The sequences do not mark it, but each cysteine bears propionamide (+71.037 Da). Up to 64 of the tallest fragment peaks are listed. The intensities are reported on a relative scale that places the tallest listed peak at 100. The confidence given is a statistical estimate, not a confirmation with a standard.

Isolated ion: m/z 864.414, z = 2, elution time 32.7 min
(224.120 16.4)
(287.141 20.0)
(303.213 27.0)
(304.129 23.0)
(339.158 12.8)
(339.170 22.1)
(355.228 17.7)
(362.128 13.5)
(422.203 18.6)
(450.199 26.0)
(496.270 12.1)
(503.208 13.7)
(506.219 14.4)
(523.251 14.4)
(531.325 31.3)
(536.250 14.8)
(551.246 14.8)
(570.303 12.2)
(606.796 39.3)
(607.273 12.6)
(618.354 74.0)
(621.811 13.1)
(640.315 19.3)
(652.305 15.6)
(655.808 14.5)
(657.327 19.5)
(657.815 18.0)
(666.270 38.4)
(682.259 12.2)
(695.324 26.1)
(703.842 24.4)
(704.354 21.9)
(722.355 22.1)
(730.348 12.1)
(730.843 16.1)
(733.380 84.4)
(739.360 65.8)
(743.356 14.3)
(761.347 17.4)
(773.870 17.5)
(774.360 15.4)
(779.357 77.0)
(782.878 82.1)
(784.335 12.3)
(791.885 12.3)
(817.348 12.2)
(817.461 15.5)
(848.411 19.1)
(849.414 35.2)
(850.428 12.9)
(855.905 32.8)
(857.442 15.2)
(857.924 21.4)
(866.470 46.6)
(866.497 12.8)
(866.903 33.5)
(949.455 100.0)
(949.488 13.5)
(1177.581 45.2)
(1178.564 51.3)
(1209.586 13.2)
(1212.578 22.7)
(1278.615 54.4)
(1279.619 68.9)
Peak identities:
m/z 303.213: y2 +RK
m/z 531.325: y4 +LD
m/z 618.354: y5 +S
m/z 733.380: y6 +D
m/z 848.411: y7 +D
m/z 949.455: y8 +T
m/z 1177.581: y10 +DI
m/z 1278.615: y11 +T
m/z 703.842: y12++ +Q
m/z 739.360: y13++ +A
m/z 782.878: y14++ +S
m/z 450.199: b4
m/z 551.246: b5 +T
m/z 666.270: b6 +D
m/z 779.357: b7 +I
m/z 695.324: y12-NH3++
m/z 730.348: y13-H2O++
m/z 730.843: y13-NH3++
m/z 773.870: y14-H2O++
m/z 774.360: y14-NH3++
m/z 304.129: b3-H2O
m/z 761.347: b7-H2O
m/z 422.203: a4
m/z 523.251: a5
m/z 855.905: parent-NH3++
m/z 1279.619: y11 13C
Leading candidate: YSAQTDITDDSLDRK
Chance of being right: 99%
Mods: none | Backbone bonds with an ion: 12 of 14 | Species: Homo sapiens | Residues whose order the peaks leave open: L12-D13, R14-K15

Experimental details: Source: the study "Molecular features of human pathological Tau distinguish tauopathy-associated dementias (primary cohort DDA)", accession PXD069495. This one is from Homo sapiens. Experimental condition: material: cerebral cortex; clinical group: Alzheimer disease; extract: sarkosyl-insoluble fraction. Proteins were cut into peptides with trypsin. The mass spectrometer was timsTOF Pro.